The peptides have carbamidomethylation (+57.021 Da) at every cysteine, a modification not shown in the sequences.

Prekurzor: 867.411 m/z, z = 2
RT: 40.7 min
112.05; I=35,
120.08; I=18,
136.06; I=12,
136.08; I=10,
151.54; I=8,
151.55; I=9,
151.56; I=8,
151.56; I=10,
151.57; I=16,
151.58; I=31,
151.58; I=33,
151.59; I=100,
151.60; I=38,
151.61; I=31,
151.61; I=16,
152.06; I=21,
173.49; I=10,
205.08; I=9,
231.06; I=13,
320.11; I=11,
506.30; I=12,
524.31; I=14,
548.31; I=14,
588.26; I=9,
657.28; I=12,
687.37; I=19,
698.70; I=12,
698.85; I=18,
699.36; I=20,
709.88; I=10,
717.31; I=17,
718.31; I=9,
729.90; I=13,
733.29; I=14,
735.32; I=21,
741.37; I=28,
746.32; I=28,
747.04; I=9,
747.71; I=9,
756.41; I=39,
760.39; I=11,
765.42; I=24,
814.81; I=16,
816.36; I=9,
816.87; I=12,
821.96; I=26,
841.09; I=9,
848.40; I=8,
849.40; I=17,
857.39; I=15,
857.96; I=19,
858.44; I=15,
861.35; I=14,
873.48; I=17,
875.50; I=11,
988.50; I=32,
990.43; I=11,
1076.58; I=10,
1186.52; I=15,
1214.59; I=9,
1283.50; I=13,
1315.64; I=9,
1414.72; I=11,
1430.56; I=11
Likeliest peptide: IIGYTPDLDPETVDDA - confident, 99%
Molecular formula: C76H116N16O30; Calculated monoisotopic mass: 1732.8043 Da; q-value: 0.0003; Source protein: 72 kDa type IV collagenase (MMP2, P08253); Residues: 128-143; Organism: Homo sapiens; Measured neutral mass: 1732.807 Da; Specificity: one end was not made by the enzyme
Peaks accounted for: y2 +DA = 205.08; y3 +D = 320.11; y7 = 746.32; y8 +D = 861.35; y11 +PDL = 1186.52; b5 = 548.31; b7 +PD = 760.39; b8 +L = 873.48; b9 +D = 988.50; b11 +PE = 1214.59; b12 +T = 1315.64; b13 +V = 1414.72; immonium Y = 136.08

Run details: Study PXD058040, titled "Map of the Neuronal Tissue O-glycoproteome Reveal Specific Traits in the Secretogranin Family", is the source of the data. The sample comes from Homo sapiens. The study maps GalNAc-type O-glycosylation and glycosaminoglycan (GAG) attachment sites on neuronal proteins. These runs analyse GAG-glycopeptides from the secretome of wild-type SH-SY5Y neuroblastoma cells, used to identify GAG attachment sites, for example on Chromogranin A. Conditions of this sample: strain: SH-SY5Y; material: conditioned culture medium (secretome); genotype: wild type; medium: serum-free RPMI. Proteins were proteolysed with trypsin. Mass spectrometer Orbitrap Fusion, fragmentation HCD.